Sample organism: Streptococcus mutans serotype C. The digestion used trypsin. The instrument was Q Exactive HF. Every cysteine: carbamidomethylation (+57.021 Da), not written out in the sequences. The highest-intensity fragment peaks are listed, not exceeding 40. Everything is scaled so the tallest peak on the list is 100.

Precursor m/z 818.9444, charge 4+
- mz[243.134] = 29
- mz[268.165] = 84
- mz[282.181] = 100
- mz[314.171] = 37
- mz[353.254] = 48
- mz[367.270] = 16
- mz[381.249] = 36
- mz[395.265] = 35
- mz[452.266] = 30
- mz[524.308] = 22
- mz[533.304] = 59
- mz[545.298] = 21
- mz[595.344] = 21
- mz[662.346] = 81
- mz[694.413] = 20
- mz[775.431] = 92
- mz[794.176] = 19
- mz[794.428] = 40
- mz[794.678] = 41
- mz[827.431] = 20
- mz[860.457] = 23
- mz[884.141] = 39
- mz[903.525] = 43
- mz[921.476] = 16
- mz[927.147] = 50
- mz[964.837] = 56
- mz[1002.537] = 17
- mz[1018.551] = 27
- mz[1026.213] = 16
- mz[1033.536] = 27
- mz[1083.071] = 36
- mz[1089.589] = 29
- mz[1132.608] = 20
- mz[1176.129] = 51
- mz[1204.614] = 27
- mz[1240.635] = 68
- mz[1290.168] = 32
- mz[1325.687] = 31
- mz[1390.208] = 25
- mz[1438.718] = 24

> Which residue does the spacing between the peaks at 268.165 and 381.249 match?
The residue matching the gap of 113.084 is leucine or isoleucine (L/I), residue mass 113.084.

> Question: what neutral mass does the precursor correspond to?
M = (m/z − 1.00728) × 4 = 3271.748 Da.

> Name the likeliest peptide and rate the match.
* VPAILEAVESVVGRPAFVSFDADKLEGSLTR [secure]

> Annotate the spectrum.
y5	533.304
y6	662.346
y7	775.431
y8	903.525
y8²⁺	452.266
y9	1018.551
y10	1089.589
y10²⁺	545.298
y11	1204.614
y13	1438.718
y19²⁺	1033.536
y20²⁺	1083.071
y21²⁺	1132.608
y22²⁺	1176.129
y23²⁺	1240.635
y23³⁺	827.431
y24²⁺	1290.168
y24³⁺	860.457
y25²⁺	1325.687
y25³⁺	884.141
y26²⁺	1390.208
y26³⁺	927.147
y27³⁺	964.837
y28³⁺	1002.537
y29³⁺	1026.213
y30⁴⁺	794.176
b3	268.165
b4	381.249
b7	694.413
a4	353.254
internal LE	243.134
internal PAI	282.181
internal LEA	314.171
internal PAIL	395.265
internal PAILE	524.308
internal PAILEA	595.344
y30⁴⁺ 13C	794.428
y30⁴⁺ 13C2	794.678